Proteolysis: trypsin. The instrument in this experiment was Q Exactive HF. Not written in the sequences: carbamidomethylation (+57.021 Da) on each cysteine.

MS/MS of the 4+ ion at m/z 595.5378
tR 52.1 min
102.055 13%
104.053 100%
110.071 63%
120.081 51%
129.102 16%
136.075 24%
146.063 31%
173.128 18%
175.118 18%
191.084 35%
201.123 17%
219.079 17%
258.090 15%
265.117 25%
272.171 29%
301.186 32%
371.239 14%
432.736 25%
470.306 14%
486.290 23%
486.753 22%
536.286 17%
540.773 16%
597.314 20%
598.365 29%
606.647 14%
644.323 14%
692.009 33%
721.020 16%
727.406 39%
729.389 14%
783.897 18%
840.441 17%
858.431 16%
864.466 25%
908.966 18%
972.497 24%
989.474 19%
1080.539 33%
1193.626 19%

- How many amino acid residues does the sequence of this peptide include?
  20 residues.

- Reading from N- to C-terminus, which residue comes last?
  Arginine [R].

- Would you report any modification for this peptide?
  No, nothing to report.

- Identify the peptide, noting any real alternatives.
  MSSPCHIEMILSEHEQVVPR [firm, 99%]

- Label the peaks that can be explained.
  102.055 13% [imm. E]
104.053 100% [imm. M]
110.071 63% [imm. H]
120.081 51% [?]
129.102 16% [?]
136.075 24% [?]
146.063 31% [?]
173.128 18% [internal LS-CO]
175.118 18% [y1]
191.084 35% [a2]
201.123 17% [internal LS]
219.079 17% [b2]
258.090 15% [internal PC]
265.117 25% [?]
272.171 29% [y2]
301.186 32% [?]
371.239 14% [y3]
432.736 25% [y7^2+]
470.306 14% [y4]
486.290 23% [?]
486.753 22% [?]
536.286 17% [?]
540.773 16% [y9^2+]
597.314 20% [y10^2+]
598.365 29% [y5]
606.647 14% [?]
644.323 14% [?]
692.009 33% [y17^3+]
721.020 16% [y18^3+]
727.406 39% [y6]
729.389 14% [?]
783.897 18% [y13^2+]
840.441 17% [y14^2+]
858.431 16% [?]
864.466 25% [y7]
908.966 18% [y15^2+]
972.497 24% [?]
989.474 19% [?]
1080.539 33% [y9]
1193.626 19% [y10]

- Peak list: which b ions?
  b2.

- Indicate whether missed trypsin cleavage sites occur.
  No site was missed.